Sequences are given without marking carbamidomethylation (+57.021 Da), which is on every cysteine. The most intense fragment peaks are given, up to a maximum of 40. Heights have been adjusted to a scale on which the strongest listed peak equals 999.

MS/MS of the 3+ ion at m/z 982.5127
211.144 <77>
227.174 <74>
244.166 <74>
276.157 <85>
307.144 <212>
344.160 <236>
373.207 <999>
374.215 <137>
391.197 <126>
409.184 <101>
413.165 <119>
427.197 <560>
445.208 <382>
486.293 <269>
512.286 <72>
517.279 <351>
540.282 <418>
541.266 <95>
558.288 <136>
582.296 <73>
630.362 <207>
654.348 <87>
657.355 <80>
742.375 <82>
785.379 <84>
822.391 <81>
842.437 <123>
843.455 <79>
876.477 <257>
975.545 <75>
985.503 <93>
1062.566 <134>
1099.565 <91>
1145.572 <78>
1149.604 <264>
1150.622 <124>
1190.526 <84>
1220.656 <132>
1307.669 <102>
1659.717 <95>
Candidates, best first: no peptide assigned
Observed mass: 2944.516 Da

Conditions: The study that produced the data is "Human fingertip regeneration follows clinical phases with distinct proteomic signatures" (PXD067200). The sample was sourced from Homo sapiens. Recorded for this sample: material: wound fluid; clinical group: fingertip amputation wound; treatment: silicone finger cap. Proteolysis was carried out with trypsin. Spectrometer: Q Exactive HF.